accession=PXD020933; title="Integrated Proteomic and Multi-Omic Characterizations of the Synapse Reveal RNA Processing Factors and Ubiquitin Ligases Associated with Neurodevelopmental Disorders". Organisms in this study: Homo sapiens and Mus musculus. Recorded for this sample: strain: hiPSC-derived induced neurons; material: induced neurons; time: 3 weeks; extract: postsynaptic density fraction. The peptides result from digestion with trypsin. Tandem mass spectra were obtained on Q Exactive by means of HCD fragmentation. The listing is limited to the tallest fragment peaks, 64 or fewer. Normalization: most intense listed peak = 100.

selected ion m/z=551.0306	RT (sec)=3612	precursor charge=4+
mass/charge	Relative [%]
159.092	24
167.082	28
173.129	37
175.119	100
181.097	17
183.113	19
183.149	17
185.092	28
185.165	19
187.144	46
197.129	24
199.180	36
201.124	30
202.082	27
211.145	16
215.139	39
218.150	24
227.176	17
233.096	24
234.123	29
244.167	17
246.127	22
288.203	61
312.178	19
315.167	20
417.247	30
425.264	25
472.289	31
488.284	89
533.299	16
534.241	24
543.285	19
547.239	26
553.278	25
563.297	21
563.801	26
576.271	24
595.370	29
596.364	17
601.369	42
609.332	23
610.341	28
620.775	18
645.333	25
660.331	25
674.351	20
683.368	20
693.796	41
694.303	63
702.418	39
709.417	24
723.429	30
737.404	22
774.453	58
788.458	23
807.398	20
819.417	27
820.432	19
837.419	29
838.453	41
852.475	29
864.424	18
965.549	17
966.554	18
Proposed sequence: NSLKEAN(deam)HDGDFGITLAELR
Match confidence: uncertain
Close rivals: NSLKEANHDGDFGITLAELR isolated at M+1 - outside chance; N(deam)SLKEANHDGDFGITLAELR - outside chance
From protein: Plasma membrane calcium-transporting ATPase 1 (ATP2B1, P20020); Species: Homo sapiens; Precursor neutral mass: 2200.093 Da
Annotated peaks (best match): 175.119 is y1; 288.203 is y2; 417.247 is y3; 488.284 is y4; 601.369 is y5; 702.418 is y6; 202.082 is b2; 315.167 is b3; 534.241 is b10 2+; 693.796 is b13 2+; 694.303 is b13 2+ isotope